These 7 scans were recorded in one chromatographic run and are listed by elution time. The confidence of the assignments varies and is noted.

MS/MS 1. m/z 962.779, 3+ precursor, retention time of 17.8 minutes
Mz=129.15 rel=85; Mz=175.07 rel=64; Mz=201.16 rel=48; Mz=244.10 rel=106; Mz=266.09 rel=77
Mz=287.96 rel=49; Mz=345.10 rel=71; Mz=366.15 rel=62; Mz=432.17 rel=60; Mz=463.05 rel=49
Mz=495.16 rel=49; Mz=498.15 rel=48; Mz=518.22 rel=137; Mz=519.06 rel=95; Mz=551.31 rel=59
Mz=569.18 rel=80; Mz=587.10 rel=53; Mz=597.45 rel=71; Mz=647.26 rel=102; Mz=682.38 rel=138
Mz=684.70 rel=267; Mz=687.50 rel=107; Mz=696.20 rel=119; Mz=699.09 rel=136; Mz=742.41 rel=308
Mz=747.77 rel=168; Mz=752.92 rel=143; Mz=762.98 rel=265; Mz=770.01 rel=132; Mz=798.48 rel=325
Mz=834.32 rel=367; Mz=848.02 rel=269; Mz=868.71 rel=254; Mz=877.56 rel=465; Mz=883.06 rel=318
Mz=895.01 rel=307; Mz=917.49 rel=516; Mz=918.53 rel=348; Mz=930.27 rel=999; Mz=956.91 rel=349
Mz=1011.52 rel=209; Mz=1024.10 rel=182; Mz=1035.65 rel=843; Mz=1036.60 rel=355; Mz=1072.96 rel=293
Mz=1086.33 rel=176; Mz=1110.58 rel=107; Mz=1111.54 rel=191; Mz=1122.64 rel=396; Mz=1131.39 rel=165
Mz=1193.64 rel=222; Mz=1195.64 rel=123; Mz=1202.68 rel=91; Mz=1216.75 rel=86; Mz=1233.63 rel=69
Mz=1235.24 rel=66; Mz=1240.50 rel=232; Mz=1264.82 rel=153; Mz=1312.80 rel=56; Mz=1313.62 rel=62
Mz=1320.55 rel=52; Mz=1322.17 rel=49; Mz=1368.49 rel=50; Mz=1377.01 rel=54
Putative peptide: GAS[Phospho]PNRSTSASSHACQAASPPVPAAASTPK - toss-up, 40%; GASPNRSTSAS[Phospho]SHACQAASPPVPAAASTPK - long shot, 15%; GASPNRSTSASS[Phospho]HACQAASPPVPAAASTPK - long shot, 10%; GASPNRSTS[Phospho]ASSHACQAASPPVPAAASTPK - long shot, 10%
Localization is not certain.
Matched peaks (best match): 129.15 is b2 or y1-18, 244.10 is y2, 287.96 is y6^2, 345.10 is y3, 432.17 is y4, 518.22 is y11^2, 597.45 is y13^2, 647.26 is b14-98^2, 696.20 is b14^2, 699.09 is b15-98^2, 742.41 is y8, 747.77 is b15^2, 762.98 is b16-98^2 or b25-98^3, 798.48 is b17-98^2, 834.32 is b18-98^2 or b8-17, 877.56 is b19-98^2, 883.06 is b18^2, 917.49 is b19-18^2, 930.27 is precursor-98^3, 956.91 is precursor-18^3, 1035.65 is y11, 1036.60 is y11 M+1, 1072.96 is b22^2 or b23-98^2, 1122.64 is y12, 1193.64 is y13, 1264.82 is y14, 1320.55 is b13

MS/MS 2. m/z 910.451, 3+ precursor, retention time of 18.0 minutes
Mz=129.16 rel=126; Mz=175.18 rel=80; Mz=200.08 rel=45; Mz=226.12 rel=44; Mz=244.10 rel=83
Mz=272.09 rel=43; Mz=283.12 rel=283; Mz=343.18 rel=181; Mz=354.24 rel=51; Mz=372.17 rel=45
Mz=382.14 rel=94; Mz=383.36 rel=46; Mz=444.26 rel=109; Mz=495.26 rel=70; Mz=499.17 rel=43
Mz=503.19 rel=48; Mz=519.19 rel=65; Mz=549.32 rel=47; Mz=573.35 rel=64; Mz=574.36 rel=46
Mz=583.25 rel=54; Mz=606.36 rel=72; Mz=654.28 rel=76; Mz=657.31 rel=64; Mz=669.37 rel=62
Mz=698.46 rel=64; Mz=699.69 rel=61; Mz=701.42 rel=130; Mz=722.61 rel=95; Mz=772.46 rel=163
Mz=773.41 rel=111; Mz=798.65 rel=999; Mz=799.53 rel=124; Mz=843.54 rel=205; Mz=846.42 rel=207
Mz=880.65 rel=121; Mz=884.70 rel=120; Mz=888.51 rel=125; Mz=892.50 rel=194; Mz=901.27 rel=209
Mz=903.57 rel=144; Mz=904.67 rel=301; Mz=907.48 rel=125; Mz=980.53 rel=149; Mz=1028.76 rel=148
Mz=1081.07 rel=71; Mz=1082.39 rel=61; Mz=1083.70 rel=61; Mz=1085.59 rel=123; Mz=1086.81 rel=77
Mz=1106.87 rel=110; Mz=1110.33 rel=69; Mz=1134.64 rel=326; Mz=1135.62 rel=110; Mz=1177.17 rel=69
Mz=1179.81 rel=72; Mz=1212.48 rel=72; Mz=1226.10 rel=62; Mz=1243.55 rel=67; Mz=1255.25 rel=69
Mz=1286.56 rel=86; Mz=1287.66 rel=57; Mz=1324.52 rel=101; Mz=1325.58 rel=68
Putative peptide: DKKPSLEGVEETESNGGQAAQETPAR via the M+1 peak - toss-up, 45%; DKKPSLEGVEETESN[Deamidated]GGQAAQETPAR - toss-up, 45%
The extra dalton could be deamidation or an isotope peak.
Protein: Unconventional myosin-IXb (Myo9b, Q9QY06)
Species: Mus musculus
Matched peaks (best match): 175.18 is y1, 244.10 is b2, 343.18 is y3, 354.24 is b3-18, 372.17 is b3, 444.26 is y4, 573.35 is y5, 657.31 is b12^2, 669.37 is b6, 701.42 is y6, 772.46 is y7, 798.65 is b7, 799.53 is b7 M+1, 843.54 is y8, 1028.76 is y10, 1083.70 is b10, 1085.59 is y11, 1212.48 is b11, 1286.56 is y13, 1287.66 is y13 M+1

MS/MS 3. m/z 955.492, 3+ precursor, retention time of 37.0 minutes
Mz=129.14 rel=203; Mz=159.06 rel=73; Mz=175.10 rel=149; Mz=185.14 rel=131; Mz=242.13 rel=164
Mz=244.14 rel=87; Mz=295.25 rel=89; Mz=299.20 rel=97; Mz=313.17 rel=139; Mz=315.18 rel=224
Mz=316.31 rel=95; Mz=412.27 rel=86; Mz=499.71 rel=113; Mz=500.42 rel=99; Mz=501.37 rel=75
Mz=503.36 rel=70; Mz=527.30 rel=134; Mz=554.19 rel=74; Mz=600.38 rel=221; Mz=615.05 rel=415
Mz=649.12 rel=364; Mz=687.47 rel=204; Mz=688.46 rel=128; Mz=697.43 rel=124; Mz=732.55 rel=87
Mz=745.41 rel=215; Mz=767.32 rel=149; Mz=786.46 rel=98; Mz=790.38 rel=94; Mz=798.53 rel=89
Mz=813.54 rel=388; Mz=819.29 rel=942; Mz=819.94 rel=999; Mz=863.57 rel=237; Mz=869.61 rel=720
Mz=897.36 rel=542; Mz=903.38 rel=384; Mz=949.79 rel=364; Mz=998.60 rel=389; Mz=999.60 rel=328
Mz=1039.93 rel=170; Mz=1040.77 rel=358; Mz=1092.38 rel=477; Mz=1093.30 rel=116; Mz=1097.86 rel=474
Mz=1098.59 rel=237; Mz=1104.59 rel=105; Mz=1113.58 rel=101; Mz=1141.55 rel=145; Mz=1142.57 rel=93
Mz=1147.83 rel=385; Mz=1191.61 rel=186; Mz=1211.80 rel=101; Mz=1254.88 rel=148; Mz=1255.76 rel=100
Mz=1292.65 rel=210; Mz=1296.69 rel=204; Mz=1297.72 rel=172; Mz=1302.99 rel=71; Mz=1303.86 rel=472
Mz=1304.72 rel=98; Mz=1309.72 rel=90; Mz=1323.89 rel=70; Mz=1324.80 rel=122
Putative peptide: ASTPSQVN[Deamidated]GITGAKSPAPSNPTLSPSTPAK - toss-up, 55%; ASTPSQVNGITGAKSPAPSN[Deamidated]PTLSPSTPAK - long shot, 20%
Localization is not certain.
Matched peaks (best match): 129.14 is y1-18, 159.06 is b2, 242.13 is b3-18, 315.18 is y3, 503.36 is y5, 554.19 is b6-18, 600.38 is y6, 649.12 is y13^2, 687.47 is y7, 786.46 is b8, 869.61 is y27^3, 949.79 is precursor-18^3, 998.60 is y10, 1039.93 is y22^2, 1097.86 is y23^2, 1254.88 is y26^2, 1296.69 is y13, 1297.72 is y13 M+1, 1302.99 is y27^2

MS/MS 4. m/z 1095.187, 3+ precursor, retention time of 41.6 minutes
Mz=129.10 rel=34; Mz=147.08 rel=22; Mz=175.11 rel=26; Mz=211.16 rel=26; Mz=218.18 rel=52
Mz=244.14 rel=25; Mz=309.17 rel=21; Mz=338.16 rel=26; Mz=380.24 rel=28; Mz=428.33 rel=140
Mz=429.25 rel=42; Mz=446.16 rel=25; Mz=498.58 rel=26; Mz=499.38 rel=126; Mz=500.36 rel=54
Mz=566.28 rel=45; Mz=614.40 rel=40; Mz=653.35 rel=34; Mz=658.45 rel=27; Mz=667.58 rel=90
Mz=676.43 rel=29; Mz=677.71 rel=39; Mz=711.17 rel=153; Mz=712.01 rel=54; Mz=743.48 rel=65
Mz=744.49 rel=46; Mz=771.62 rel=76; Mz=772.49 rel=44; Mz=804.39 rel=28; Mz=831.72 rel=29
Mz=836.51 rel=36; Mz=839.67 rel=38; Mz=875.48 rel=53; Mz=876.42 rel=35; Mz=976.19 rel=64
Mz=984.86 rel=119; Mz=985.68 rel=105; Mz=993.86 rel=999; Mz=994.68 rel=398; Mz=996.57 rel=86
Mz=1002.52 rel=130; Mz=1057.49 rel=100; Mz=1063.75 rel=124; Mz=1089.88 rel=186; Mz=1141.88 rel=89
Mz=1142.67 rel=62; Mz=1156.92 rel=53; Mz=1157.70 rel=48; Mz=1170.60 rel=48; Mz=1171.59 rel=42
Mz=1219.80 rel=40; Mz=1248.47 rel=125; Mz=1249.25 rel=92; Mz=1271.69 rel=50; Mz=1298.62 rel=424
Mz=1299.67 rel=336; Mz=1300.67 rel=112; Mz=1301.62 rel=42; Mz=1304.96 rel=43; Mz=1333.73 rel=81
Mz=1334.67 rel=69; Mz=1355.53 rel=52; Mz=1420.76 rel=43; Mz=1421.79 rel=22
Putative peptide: SDNEETLGRPAQPPNAGESPH[Oxidation]SPGVEDAPIAK - long shot, 35%; SDNEETLGRPAQPPNAGESP[Oxidation]HSPGVEDAPIAK - long shot, 25%; SDNEETLGRPAQPPNAGESPHSP[Oxidation]GVEDAPIAK - long shot, 15%
Localization is not certain.
Matched peaks (best match): 129.10 is y1-18, 147.08 is y1, 175.11 is a2, 218.18 is y2, 428.33 is y4, 446.16 is b4, 499.38 is y5, 500.36 is y5 M+1, 614.40 is y6, 667.58 is y13^2, 676.43 is b6, 711.17 is y14^2, 743.48 is y7, 976.19 is b19^2, 993.86 is y20^2, 996.57 is y10, 1002.52 is b9, 1057.49 is y21^2, 1141.88 is y23^2, 1170.60 is b11, 1171.59 is b11 M+1, 1219.80 is y24^2, 1248.47 is y25^2, 1298.62 is b12, 1299.67 is b12 M+1, 1304.96 is y26^2, 1333.73 is y13, 1334.67 is y13 M+1, 1420.76 is y14, 1421.79 is y14 M+1

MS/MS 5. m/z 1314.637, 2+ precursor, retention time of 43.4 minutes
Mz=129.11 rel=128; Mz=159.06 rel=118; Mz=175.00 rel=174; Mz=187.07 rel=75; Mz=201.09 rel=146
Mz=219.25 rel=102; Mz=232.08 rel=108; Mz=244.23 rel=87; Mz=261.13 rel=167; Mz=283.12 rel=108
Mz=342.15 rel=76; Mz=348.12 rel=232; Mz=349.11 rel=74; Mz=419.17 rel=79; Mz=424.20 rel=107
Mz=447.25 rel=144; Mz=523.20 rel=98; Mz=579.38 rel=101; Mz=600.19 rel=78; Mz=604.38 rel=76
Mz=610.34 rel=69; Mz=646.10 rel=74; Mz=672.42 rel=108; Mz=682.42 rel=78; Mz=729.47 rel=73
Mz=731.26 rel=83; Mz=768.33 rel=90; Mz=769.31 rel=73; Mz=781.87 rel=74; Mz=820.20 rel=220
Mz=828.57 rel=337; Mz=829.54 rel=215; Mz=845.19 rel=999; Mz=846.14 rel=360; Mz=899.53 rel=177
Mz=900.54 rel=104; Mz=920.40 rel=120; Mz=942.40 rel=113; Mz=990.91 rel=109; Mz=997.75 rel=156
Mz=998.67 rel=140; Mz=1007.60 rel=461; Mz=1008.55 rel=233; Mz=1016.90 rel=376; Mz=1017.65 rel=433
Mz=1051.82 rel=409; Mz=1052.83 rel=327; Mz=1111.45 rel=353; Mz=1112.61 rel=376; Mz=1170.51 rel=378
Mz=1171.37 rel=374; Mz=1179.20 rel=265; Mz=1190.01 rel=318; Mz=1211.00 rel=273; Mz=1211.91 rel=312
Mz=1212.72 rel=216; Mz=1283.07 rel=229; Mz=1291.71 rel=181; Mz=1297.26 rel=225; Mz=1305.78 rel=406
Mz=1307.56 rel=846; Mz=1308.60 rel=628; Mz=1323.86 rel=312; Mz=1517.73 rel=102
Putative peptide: STGSGPGKGVSVSSGTGLPDMTGSVYNK via the M+1 peak - very likely, 90%
Calculated monoisotopic mass: 2626.2545 Da
Intensity explained: 18%
Protein: Ubiquitin-associated protein 2 (Ubap2, Q91VX2)
Species: Mus musculus
Matched peaks: 129.11 is y1-18, 244.23 is y2-17, 261.13 is y2, 424.20 is y3, 523.20 is y4, 610.34 is y5, 672.42 is b8, 729.47 is b9, 768.33 is y7, 828.57 is b10, 829.54 is b10 M+1, 899.53 is y8, 900.54 is y8 M+1, 1111.45 is y10, 1170.51 is b14-18

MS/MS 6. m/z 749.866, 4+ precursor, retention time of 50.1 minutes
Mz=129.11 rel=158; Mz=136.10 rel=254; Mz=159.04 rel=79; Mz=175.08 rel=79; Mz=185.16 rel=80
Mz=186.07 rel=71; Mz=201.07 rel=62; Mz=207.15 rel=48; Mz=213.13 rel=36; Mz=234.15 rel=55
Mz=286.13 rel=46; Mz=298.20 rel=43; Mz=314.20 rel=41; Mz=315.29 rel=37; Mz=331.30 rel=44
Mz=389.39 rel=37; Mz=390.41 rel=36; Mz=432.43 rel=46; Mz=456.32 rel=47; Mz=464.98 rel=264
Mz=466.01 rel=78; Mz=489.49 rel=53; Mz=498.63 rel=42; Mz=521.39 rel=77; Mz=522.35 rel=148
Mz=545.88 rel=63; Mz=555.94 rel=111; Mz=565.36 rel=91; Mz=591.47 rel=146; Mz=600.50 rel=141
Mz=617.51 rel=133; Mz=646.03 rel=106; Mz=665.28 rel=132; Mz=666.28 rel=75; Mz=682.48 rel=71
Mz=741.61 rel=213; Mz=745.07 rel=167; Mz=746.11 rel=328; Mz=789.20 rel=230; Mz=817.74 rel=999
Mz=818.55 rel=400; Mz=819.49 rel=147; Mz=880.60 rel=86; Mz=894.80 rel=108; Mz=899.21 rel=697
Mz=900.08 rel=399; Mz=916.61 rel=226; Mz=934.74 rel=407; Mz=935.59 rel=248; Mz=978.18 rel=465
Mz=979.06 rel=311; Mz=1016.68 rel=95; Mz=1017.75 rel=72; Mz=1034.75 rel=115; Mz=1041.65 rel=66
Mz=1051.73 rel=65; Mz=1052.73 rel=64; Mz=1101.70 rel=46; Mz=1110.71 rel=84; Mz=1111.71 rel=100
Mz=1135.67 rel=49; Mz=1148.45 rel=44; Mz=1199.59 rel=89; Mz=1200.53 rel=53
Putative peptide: KHEALM[Oxidation]SDLSAYGSSIQALREQAQSCR via the M+1 peak - very likely, 85%
Calculated monoisotopic mass: 2994.4288 Da
Intensity explained: 43%
Protein: Spectrin alpha chain, non-erythrocytic 1 (Sptan1, P16546)
Species: Mus musculus
Matched peaks: 136.10 is imm Y, 175.08 is y1, 464.98 is b8^2, 521.39 is b9^2, 545.88 is y9^2, 600.50 is b11^2, 789.20 is y14^2, 817.74 is y15^2, 899.21 is y16^2, 934.74 is y17^2, 978.18 is y18^2, 1034.75 is y19^2, 1041.65 is b9, 1135.67 is y21^2, 1199.59 is b11, 1200.53 is b11 M+1

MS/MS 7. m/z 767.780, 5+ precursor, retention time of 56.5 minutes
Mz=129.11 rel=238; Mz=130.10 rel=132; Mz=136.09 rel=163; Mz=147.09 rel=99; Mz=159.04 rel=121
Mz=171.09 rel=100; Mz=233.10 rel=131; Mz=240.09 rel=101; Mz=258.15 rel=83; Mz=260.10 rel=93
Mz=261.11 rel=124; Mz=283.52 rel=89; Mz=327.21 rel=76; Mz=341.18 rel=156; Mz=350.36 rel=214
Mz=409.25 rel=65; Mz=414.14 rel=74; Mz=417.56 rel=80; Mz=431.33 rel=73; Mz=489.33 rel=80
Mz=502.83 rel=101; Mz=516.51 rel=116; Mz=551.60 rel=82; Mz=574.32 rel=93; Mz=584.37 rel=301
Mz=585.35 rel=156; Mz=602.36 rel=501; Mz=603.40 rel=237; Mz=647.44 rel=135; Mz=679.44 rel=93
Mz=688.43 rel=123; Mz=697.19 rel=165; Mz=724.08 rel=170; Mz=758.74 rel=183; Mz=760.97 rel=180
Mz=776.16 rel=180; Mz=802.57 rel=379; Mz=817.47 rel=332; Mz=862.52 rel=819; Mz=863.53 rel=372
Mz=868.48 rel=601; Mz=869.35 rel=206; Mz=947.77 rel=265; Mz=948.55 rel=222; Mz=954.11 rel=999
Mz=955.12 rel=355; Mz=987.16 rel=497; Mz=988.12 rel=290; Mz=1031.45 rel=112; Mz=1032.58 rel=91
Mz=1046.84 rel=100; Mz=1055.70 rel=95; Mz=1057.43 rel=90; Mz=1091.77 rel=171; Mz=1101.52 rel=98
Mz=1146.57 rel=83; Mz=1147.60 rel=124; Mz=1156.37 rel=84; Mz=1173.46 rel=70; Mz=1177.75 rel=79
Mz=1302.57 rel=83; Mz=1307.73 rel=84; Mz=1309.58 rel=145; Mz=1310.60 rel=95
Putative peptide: RAVSTSPYLGSLSNGYAHPSGTALHYDDVPCVNGSLK via the M+1 peak - likely, 70%; RAVSTSPYLGSLSN[Deamidated]GYAHPSGTALHYDDVPCVNGSLK - long shot, 25%
The extra dalton could be deamidation or an isotope peak.
Protein: Actin filament-associated protein 1 (Afap1, Q80YS6)
Species: Mus musculus
Matched peaks (best match): 129.11 is a1 or y1-18, 136.09 is imm Y, 147.09 is y1, 258.15 is b5^2, 260.10 is y2, 327.21 is b3, 350.36 is b7^2, 409.25 is y8^2, 414.14 is b4, 584.37 is b6-18, 602.36 is b6, 603.40 is b6 M+1, 724.08 is y13^2, 817.47 is y8, 862.52 is b8, 863.53 is b8 M+1, 868.48 is y25^3, 954.11 is y28^3, 987.16 is y19^2, 1031.45 is y10, 1055.70 is y20^2, 1101.52 is b11-18 or y32-18^3, 1146.57 is y11, 1309.58 is y12, 1310.60 is y12 M+1

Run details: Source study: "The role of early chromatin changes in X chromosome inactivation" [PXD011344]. Source organism: Mus musculus. Conditions of this sample: strain: TX1072 female embryonic stem cell line or derived clone; material: embryonic stem cell nuclear extract; extract: anti-FLAG immunoprecipitation, on-bead digest. Digestion: trypsin. How were the spectra acquired? On Orbitrap Fusion, using HCD. Fragment masses are of low resolution, good to about 0.5 m/z.